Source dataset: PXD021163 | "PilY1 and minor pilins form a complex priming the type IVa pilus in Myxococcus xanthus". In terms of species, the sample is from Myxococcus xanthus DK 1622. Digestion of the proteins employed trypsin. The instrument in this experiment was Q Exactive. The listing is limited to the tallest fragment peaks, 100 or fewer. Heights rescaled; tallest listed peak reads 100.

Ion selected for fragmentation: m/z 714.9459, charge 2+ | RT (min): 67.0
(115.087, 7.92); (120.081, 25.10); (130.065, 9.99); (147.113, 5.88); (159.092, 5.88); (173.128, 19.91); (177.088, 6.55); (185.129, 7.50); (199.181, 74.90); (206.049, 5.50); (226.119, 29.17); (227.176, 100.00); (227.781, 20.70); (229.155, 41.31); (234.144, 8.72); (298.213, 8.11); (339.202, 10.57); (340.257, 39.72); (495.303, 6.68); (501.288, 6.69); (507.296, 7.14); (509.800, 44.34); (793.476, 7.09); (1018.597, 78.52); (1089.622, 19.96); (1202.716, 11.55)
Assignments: y1 +K (147.113) | y2 +S (234.144) | y7 (793.476) | y9 +PQ (1018.597) | y9^2 (509.800) | y10 +A (1089.622) | y11 +L (1202.716) | b2 +LI (227.176) | b3 +L (340.257) | y9-NH3^2 (501.288) | a2 (199.181) | int(LA) (185.129) | int(PQ) (226.119) | int(ILA) (298.213) | int(PQL) (339.202) | immonium F (120.081)
Matches:
1) LILAPQLSVFLSK (prob. 0.99)
PTMs: none | Elemental formula: C69H117N15O17 | Mass error: +1.4 ppm | Cleavages seen: 6 of 12 | Source protein: Polyketide synthase type I (MXAN_4300, Q1D4E8) | Location: 238-250 | Taxon: Myxococcus xanthus | Measured neutral mass: 1427.877 Da | Order not shown by the fragments: P5-Q6, L7-L11